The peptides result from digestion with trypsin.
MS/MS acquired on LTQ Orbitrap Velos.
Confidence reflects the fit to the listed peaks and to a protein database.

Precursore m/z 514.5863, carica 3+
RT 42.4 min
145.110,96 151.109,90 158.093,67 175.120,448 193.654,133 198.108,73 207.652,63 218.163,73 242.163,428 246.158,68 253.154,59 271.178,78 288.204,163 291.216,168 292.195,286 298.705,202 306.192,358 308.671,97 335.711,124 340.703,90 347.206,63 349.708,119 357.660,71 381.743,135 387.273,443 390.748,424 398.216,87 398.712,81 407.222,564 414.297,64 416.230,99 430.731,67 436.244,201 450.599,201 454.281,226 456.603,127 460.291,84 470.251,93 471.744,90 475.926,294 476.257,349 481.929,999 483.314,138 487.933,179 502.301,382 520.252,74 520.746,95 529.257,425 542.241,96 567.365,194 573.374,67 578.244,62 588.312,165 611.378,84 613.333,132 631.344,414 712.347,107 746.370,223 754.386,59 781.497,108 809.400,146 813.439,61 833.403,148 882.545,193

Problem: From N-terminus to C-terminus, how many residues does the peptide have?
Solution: 11 residues.

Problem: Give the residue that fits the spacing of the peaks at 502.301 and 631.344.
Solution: That is a gap of 129.043, so it matches glutamate (E) (residue mass 129.043).

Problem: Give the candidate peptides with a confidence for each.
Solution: [iTRAQ4plex]-RLS[Phospho]QSDEDVIR
Chance of being right: 99%

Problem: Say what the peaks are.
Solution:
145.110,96 [intact tag] 151.109,90 [b1^2] 158.093,67 [y1-NH3] 175.120,448 [y1] 193.654,133 [unassigned] 198.108,73 [unassigned] 207.652,63 [b2^2] 218.163,73 [unassigned] 242.163,428 [b3-H3PO4^2] 246.158,68 [unassigned] 253.154,59 [unassigned] 271.178,78 [y2-NH3] 288.204,163 [y2] 291.216,168 [unassigned] 292.195,286 [unassigned] 298.705,202 [unassigned] 306.192,358 [b4-H3PO4^2] 308.671,97 [unassigned] 335.711,124 [unassigned] 340.703,90 [unassigned] 347.206,63 [unassigned] 349.708,119 [b5-H3PO4^2] 357.660,71 [unassigned] 381.743,135 [unassigned] 387.273,443 [y3] 390.748,424 [unassigned] 398.216,87 [unassigned] 398.712,81 [unassigned] 407.222,564 [b6-H3PO4^2] 414.297,64 [b2] 416.230,99 [unassigned] 430.731,67 [unassigned] 436.244,201 [unassigned] 450.599,201 [unassigned] 454.281,226 [unassigned] 456.603,127 [unassigned] 460.291,84 [unassigned] 470.251,93 [unassigned] 471.744,90 [b7-H3PO4^2] 475.926,294 [unassigned] 476.257,349 [unassigned] 481.929,999 [prec-H3PO4^3] 483.314,138 [b3-H3PO4] 487.933,179 [unassigned] 502.301,382 [y4] 520.252,74 [unassigned] 520.746,95 [unassigned] 529.257,425 [b8-H3PO4^2] 542.241,96 [unassigned] 567.365,194 [unassigned] 573.374,67 [unassigned] 578.244,62 [b8^2] 588.312,165 [unassigned] 611.378,84 [b4-H3PO4] 613.333,132 [y5-H2O] 631.344,414 [y5] 712.347,107 [unassigned] 746.370,223 [y6] 754.386,59 [unassigned] 781.497,108 [unassigned] 809.400,146 [unassigned] 813.439,61 [b6-H3PO4] 833.403,148 [y7] 882.545,193 [unassigned]

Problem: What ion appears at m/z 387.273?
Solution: The peak at m/z 387.273 is assigned to y3, which represents the last 3 residues (VIR), charge 1+.